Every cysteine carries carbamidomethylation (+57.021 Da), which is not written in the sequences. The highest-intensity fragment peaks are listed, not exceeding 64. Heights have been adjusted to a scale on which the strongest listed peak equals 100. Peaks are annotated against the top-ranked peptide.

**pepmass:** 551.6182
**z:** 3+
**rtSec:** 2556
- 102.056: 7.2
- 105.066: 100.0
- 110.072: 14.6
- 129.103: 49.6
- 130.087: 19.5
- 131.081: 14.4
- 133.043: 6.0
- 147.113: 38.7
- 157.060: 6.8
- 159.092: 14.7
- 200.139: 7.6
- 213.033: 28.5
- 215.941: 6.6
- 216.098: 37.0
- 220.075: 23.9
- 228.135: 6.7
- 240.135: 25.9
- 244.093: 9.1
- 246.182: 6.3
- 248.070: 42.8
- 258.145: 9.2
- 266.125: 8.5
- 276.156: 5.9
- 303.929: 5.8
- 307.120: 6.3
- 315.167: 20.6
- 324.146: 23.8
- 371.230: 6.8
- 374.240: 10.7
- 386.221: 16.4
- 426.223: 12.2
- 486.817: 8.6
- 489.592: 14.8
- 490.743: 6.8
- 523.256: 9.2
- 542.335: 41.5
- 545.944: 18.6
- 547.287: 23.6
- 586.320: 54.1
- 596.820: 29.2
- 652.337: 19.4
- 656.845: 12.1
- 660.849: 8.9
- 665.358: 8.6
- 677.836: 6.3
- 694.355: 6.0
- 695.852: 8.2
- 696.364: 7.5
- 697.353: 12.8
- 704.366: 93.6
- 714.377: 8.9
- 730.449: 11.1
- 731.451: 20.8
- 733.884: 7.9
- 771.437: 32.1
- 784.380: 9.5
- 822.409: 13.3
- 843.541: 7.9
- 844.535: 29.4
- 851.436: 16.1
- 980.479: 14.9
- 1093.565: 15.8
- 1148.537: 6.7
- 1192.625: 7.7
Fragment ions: 147.113 y1 +K, 276.156 y2 +E, 771.437 y6, 386.221 y6^2+, 665.358 y11^2+, 733.884 y12^2+ +H, 489.592 y12^3+, 324.146 b2 +WH, 129.103 y1-18, 130.087 y1-17, 258.145 y2-18, 656.845 y11-17^2+, 545.944 prec-17^3+, 102.056 E immonium, 110.072 H immonium, 159.092 W immonium
Shortlist:
  WHQVETTPLREEK: 0.90
Chemical formula: C73H113N21O23
Error: +0.6 ppm
Share of listed intensity explained: 25%
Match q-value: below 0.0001
Order not fixed by the main ion series: Q3-T7, P8-E11
Likely also present: SCSQVLEHQPDNIK (3+), giving 248.070 b2, 374.240 y3, 586.320 y5, 714.377 y6, 851.436 y7, 980.479 y8, 1093.565 y9

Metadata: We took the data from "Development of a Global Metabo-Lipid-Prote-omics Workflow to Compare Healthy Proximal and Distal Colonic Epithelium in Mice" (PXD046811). The biological source of the sample is Mus musculus. Recorded for this sample: genotype: wild type; health: healthy. The digest was prepared with trypsin. Fragmentation: HCD; instrument: Q Exactive HF-X.